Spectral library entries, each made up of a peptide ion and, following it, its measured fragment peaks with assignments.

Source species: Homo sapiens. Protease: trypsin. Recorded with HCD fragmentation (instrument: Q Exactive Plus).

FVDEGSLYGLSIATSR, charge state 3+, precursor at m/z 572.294
110.071 7
120.081 47 imm. F
129.103 8
136.076 75 imm. Y
143.118 12 GL-28 internal
147.112 6
157.134 11 IA-28 internal
159.091 11
168.934 5
171.113 5 GL internal
173.128 24 SL-28 internal
175.119 18 y1
185.129 12 IA internal
187.145 6
199.180 6
201.123 17 SL internal
219.149 30 a2
227.176 5
231.095 5
240.134 8
245.077 7 DE internal
246.182 5
247.144 10 b2
262.151 7 y2
302.097 5 DEG internal
328.189 5
346.169 4 y3-17
361.204 4
363.200 23 y3
371.121 5
372.225 4
389.130 4 DEGS internal
416.223 6 y4-18
434.162 6
434.236 87 y4
502.223 5
516.295 25
547.320 42 y5
550.265 4
615.368 4
616.337 10 y6-18
617.252 5 b6-18
634.353 100 y6
665.278 4
720.360 5 a7
728.830 7
729.844 5
730.353 9
731.338 5
747.435 15 y7
748.353 12 b7
755.322 4
786.438 5
804.458 45 y8
860.463 8
861.445 5
868.402 4
918.488 5
949.520 4 y9-18
950.440 4
951.430 5
967.525 10 y9
968.463 12
969.444 5
Match confidence: 0.99

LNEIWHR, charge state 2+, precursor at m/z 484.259
110.071 17 imm. H
112.087 4 imm. R-17
120.081 50
129.102 50
130.087 7
136.076 18
141.103 8
143.081 4
147.112 7
158.093 4 y1-17
159.092 7 imm. W
162.092 6
173.128 8
175.119 54 y1
183.113 27
185.165 24
200.139 10 a2
207.114 17
211.107 22 b2-17
213.159 10
216.100 6 NE-28 internal
226.083 6 NE-18 internal
226.119 6
228.134 51 b2
235.109 11
244.093 21 NE internal
272.172 7
284.197 6
295.151 4 y2-17
303.177 21
312.179 29 y2
329.182 5 a3
340.151 16 b3-17
357.177 36 b3
361.691 12 y5-18^2
370.696 6 y5^2
407.231 5
409.708 6
410.696 7
419.205 10 y6-17^2
425.240 13
427.718 27 y6^2
470.261 5 b4
475.744 20 precursor-17^2
498.257 100 y3
545.292 8
558.334 5
611.341 60 y4
615.355 18
620.263 30
686.399 11
722.371 11 y5-18
723.358 4 y5-17
733.345 30
740.383 87 y5
757.431 44
765.399 4
770.408 4
775.439 5
820.377 22
837.408 9 y6-17
854.425 72 y6
854.622 5
865.397 25
Match confidence: 0.99

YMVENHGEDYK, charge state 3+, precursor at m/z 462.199
110.071 22 imm. H
119.049 7
129.102 25 y1-18
130.086 11 y1-17
136.076 100 imm. Y
147.044 7
147.113 25 y1
173.129 41
175.119 10
183.113 3
201.124 29 VE-28 internal
203.084 3
203.122 13 MV-28 internal
219.113 47
229.117 6 VE internal
231.115 5 MV internal
244.093 3 EN internal
248.160 3
260.197 5
267.117 36 a2
274.188 7
292.167 4 y2-18
295.110 4 b2
302.171 7
310.176 39 y2
310.662 13
311.163 14
352.178 3
361.686 7
398.219 3
431.689 4 y7^2
432.189 4
439.155 4 HGED internal
452.226 6
452.737 5
453.232 10
455.900 3
472.216 4
487.203 5 y8-18^2
496.209 7 y8^2
523.261 6
524.263 6
537.231 5 y9-17^2
545.744 20 y9^2
553.200 5
560.302 5
604.324 3
611.266 24 y5
620.316 26
621.320 31
635.286 4
664.227 4
677.336 4
678.340 5
682.241 6
721.362 19
722.365 29
748.332 10 y6
781.313 20
785.418 3
862.369 7 y7
912.337 11
974.392 3 y8-17
991.411 6 y8
Match confidence: 0.99

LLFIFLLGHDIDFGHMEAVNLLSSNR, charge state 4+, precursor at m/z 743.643
110.071 17 imm. H
120.081 24 imm. F
157.340 5
175.118 6 y1
199.180 80 a2
227.176 41 b2
233.165 24 LF-28 internal
261.159 19 LF internal
329.224 9
374.245 17 b3
376.193 15 y3
408.229 8 FIF internal
463.225 100 y4
493.319 8
521.307 9
576.311 49 y5
613.308 6
626.807 6
633.179 6
659.412 6
685.848 10 y12^2
689.394 15 y6
728.382 9
779.382 7 y14-17^2
787.888 10 y14^2
803.442 17 y7
804.432 11
823.413 10
829.085 16 y22^3
866.778 16 y23^3
868.472 6
886.926 10
887.415 9
901.957 9 y16^2
902.493 11 y8
915.798 35 y24^3
922.447 13
953.831 11
972.495 7
972.975 8
973.543 11 y9
1000.002 7 b17^2
1000.519 10
1028.008 8 y18^2
1028.477 11
1029.001 15
1030.485 8
1035.537 16 b18^2
1036.038 28 b18^2 iso1
1036.526 16
1056.513 29 y19^2
1085.073 10 b19^2
1085.568 24 y10-17
1086.056 18
1102.587 17 y10
1113.046 13 y20^2
1142.086 37 b20^2
1198.631 9 b21^2
1199.621 12
1233.646 8 y11
1234.612 15 y22-17^2
1244.623 8
1888.696 7
3054.118 6
Match confidence: 0.99